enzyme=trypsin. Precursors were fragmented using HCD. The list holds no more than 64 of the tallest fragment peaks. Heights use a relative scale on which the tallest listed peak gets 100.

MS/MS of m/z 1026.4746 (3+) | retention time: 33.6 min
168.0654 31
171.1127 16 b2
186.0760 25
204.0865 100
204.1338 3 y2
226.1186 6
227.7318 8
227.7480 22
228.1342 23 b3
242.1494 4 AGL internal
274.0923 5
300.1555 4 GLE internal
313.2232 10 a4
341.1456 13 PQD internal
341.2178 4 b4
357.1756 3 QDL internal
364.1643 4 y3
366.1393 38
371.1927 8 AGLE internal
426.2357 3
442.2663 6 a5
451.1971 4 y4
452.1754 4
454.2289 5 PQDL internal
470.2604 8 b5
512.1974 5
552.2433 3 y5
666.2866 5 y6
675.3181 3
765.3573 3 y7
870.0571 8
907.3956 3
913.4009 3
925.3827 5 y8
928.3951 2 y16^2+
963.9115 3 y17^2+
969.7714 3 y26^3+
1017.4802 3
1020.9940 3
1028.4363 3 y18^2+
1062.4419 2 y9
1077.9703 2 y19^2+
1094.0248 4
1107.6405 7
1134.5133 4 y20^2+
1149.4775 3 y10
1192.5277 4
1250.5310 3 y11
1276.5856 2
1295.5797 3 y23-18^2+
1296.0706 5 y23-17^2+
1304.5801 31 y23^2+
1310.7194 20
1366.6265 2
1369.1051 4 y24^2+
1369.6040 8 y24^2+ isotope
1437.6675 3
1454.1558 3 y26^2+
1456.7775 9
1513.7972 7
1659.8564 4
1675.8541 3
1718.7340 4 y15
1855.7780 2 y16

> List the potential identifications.
VAGLEPQDLVEAHGTFYTSHC[Carbamidomethyl]VNTSC[Carbamidomethyl]GK, confident